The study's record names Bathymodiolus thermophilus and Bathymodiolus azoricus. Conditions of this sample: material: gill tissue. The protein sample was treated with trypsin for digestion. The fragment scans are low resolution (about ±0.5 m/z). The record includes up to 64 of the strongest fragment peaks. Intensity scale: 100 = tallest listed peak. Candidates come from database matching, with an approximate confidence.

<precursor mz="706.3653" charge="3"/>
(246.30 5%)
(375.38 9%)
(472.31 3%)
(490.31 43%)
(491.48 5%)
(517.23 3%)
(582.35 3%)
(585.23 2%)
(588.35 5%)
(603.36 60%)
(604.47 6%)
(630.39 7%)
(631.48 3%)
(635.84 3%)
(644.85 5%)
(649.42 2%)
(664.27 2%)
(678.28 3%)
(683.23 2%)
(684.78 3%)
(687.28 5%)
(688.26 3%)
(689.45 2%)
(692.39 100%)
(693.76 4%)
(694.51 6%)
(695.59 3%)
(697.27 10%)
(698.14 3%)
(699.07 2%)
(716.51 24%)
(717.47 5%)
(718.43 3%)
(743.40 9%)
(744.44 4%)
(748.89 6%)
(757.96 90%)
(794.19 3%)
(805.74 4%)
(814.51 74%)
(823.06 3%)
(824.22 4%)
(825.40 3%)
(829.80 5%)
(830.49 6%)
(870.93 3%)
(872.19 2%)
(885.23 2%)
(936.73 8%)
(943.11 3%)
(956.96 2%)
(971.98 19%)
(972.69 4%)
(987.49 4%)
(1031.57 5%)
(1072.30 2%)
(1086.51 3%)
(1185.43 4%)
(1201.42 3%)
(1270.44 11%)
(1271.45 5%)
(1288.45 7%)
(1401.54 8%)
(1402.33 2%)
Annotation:
y2 +AR	246.30
y3 +E	375.38
y4 +D	490.31
y5 +I	603.36
y6 +L	716.51
y9 +DSI	1031.57
b5	517.23
b7 +II	743.40
b9 +DE	987.49
b10 +V	1086.51
b12++ +DS	644.85
b14++ +IL	757.96
b15++ +I	814.51
b16++ +D	872.19
b17++ +E	936.73
b18++ +A	971.98
y4-H2O	472.31
b13-H2O++	692.39
y4 M+1	491.48
y5 M+1	604.47
y6 M+1	717.47
Best hit: SPNFAIIDEVDSILIDEAR
ID confidence: near certain
PTMs: none
Theoretical neutral mass: 2116.0688 Da
Error: +2.5 ppm
Neutral mass: 2116.074 Da